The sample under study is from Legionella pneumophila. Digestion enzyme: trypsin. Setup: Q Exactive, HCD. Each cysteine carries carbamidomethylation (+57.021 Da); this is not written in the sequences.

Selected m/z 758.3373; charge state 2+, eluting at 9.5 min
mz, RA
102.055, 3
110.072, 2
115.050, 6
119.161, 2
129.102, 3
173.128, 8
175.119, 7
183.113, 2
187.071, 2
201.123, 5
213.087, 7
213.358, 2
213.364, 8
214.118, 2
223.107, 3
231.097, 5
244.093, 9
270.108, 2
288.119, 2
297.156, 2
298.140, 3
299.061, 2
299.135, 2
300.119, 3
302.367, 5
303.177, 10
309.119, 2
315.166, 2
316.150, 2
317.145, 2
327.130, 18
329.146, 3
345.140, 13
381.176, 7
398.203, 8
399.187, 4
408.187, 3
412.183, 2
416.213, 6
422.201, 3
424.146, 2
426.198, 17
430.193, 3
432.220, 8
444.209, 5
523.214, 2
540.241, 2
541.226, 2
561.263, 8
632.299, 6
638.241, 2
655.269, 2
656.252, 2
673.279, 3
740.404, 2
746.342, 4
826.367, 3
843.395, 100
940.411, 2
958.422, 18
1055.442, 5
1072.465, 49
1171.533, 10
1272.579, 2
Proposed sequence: GGETVNDPNAEEQR, probability 99%
Chemical formula: C59H94N20O27
Monoisotopic mass: 1514.6597 Da
Precursor error: +0.2 ppm
Explained intensity: 84%
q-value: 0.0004
Protein: Chaperone protein ClpB (clpB, A0AAN5PKD1)
Location: 145-158
Protein's organism: Legionella pneumophila
Measured neutral mass: 1514.660 Da
Fragment assignments: 175.119 -> y1; 303.177 -> y2; 432.220 -> y3; 561.263 -> y4; 632.299 -> y5; 746.342 -> y6; 843.395 -> y7; 422.201 -> y7++; 958.422 -> y8; 1072.465 -> y9; 1171.533 -> y10; 1272.579 -> y11; 115.050 -> b2; 244.093 -> b3; 345.140 -> b4; 444.209 -> b5; 673.279 -> b7; 826.367 -> y7-NH3; 940.411 -> y8-H2O; 1055.442 -> y9-NH3; 327.130 -> b4-H2O; 426.198 -> b5-H2O; 540.241 -> b6-H2O; 541.226 -> b6-NH3; 655.269 -> b7-H2O; 656.252 -> b7-NH3; 317.145 -> a4; 416.213 -> a5; 173.128 -> internal-TV-CO; 183.113 -> internal-TV-H2O; 187.071 -> internal-GE; 201.123 -> internal-TV; 213.087 -> internal-DP; 214.118 -> internal-VN; 231.097 -> internal-ET; 270.108 -> internal-GET-H2O; 288.119 -> internal-GET; 297.156 -> internal-TVN-H2O; 315.166 -> internal-TVN; 329.146 -> internal-VND; 412.183 -> internal-PNAE; 430.193 -> internal-TVND; 102.055 -> immonium E